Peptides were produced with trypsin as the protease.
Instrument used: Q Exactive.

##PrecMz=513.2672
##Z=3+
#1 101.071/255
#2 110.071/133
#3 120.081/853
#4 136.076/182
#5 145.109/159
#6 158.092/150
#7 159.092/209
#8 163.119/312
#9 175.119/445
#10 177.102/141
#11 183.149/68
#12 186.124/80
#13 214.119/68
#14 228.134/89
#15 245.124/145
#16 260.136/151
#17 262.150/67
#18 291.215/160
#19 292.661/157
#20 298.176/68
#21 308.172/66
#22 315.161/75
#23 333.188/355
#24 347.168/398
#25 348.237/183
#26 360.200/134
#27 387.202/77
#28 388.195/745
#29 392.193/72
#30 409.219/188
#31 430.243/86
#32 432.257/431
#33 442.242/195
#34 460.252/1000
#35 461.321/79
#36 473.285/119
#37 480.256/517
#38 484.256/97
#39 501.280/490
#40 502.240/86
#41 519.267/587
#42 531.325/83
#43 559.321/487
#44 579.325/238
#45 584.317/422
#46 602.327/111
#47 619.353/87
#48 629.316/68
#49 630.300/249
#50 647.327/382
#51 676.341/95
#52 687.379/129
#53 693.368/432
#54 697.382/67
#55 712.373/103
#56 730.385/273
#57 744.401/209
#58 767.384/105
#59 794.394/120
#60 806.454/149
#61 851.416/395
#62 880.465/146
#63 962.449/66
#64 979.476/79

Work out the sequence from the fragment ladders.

Precursor (3+) at m/z 513.2672: neutral mass 1536.780 Da.

Here is the y series, read from the C-terminus and starting from water plus a proton (19.018):
y1 175.119: +156.101 = R
y3 333.188: +158.069 = perhaps A + S, or G + T (order unknown)
y4 519.267: +186.079 = W
y5 647.327: +128.060 = Q
y6 794.394: +147.067 = F
y7 851.416: +57.022 = G
y8 979.476: +128.060 = Q
Last y -> MH+ (whole peptide): 558.31 = a gap (residues unknown)

b series (read from the N-terminus; start 1.007, a proton):
b1 260.136: +259.129 = D with the terminal +144.10
b2 347.168: +87.032 = S
b3 460.252: +113.084 = L/I
b4 559.321: +99.069 = V
b5 687.379: +128.058 = Q
b6 744.401: +57.022 = G

That gives [iTRAQ4plex]-DSLVQGFQW[158.069]R; these steps do not settle the rest. L is written for L/I.

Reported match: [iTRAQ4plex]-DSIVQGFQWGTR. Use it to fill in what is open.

158.069: GT, 158.069 by calculation
The whole peptide comes to 1536.781 Da, against 1536.780 measured.

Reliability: 0.99
Peak labels: [(101.071, "imm. Q"), (120.081, "imm. F"), (145.109, "tag ion"), (158.092, "y1-NH3"), (159.092, "imm. W"), (175.119, "y1"), (228.134, "int(VQ)"), (260.136, "b1"), (315.161, "y5-H2O^2"), (333.188, "y3"), (347.168, "b2"), (432.257, "a3"), (442.242, "b3-H2O"), (460.252, "b3"), (502.240, "y4-NH3"), (519.267, "y4"), (531.325, "a4"), (559.321, "b4"), (629.316, "y5-H2O"), (630.300, "y5-NH3"), (647.327, "y5"), (687.379, "b5"), (744.401, "b6"), (794.394, "y6"), (851.416, "y7"), (962.449, "y8-NH3"), (979.476, "y8")]